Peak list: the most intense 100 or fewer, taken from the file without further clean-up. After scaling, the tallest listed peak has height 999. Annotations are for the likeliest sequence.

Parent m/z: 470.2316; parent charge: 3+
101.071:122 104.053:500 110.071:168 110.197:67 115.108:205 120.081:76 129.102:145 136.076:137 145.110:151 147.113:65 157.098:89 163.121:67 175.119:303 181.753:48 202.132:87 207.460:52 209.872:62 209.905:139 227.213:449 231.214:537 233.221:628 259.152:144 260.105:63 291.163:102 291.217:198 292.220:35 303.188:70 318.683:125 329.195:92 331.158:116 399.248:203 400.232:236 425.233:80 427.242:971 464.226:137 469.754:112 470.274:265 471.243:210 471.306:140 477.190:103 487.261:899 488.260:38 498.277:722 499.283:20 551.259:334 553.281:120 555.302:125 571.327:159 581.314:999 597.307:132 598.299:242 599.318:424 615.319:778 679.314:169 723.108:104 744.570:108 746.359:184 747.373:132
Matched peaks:
175.119 y1+ +R
464.226 y4+ +AAM(+15.99)
551.259 y5+ +S
679.314 y6+ +Q
202.132 b1+ +(+144.10)-G
259.152 b2+ +G
427.242 b4+ +PA
498.277 b5+ +A
599.318 b6+ +T
329.195 y3-CH4SO+
400.232 y4-CH4SO+
487.261 y5-CH4SO+
615.319 y6-CH4SO+
331.158 y6-H2O++
746.359 y7-CH4SO+
581.314 b6-H2O+
399.248 a4+
571.327 a6+
260.105 int MQ
101.071 imm Q
104.053 imm M
145.110 tag ion
115.108 reporter
488.260 y5-CH4SO+ isotope
499.283 b5+ isotope
Interpretation: (+144.10)-GGPAATMQSAAM(+15.99)R - very high
Chemical formula: C53[13C]3H97N18[15N]O19S2; Monoisotopic mass: 1407.6721 Da; Error: +0.6 ppm; Bond coverage: 9 of 12; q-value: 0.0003; Neutral mass: 1407.673 Da

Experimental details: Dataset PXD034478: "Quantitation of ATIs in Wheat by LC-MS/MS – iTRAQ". The study covers Triticum aestivum and Triticum turgidum subsp. durum. Flour extracted with 50% 1-propanol/Tris/DTT (total extractable protein), acetone precipitation, trypsin digestion, iTRAQ 4-plex labelling, high-pH RP fractionation into 12 fractions, nanoLC on PepMap C18 with Q Exactive HF DDA. Sample details: material: wholemeal flour (grain); extract: total extractable protein (50% 1-propanol, Tris-HCl, DTT), tryptic peptides; itraq mix: control cultivar (114, 116) and ATI-silenced line (115, 117). Digested with trypsin. Instrument | Q Exactive HF.